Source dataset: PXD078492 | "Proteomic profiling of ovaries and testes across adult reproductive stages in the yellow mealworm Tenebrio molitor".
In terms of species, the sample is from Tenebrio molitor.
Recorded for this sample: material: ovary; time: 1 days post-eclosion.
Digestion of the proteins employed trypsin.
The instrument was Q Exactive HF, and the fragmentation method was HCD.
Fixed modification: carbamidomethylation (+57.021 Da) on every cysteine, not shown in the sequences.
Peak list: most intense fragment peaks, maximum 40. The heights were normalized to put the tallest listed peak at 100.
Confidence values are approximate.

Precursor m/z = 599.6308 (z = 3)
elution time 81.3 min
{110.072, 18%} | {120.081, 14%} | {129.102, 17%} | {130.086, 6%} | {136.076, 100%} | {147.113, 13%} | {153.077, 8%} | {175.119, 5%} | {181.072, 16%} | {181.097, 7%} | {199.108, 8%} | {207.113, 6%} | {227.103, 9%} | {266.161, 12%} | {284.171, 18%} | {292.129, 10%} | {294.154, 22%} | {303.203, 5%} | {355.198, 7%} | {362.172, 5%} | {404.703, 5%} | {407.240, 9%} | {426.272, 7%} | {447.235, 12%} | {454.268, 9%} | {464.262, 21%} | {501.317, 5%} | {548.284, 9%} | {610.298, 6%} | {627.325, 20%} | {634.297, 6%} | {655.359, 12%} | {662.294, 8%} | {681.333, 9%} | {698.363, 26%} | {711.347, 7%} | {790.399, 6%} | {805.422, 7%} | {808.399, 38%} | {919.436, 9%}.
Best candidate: [Carbamyl]-HLLGYAYQPYTYHK (high)
Mods: carbamylation on the N-terminus | Formula: C86H117N21O22 | Precursor error: +1.3 ppm | Explained intensity: 76% | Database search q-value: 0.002 | Residues whose order the peaks leave open: Y7-Q8
Ion assignments:
ion	m/z
H immonium	110.072
y1-H2O	129.102
y1-NH3	130.086
Y immonium	136.076
y1	147.113
a1	153.077
b1	181.072
a2	266.161
y2	284.171
internal-YQ	292.129
b2	294.154
internal-PYT	362.172
y6++	404.703
b3	407.240
y3	447.235
b4	464.262
y4	548.284
b5	627.325
internal-PYTYH	662.294
b6	698.363
y5	711.347
y6	808.399
y7-NH3	919.436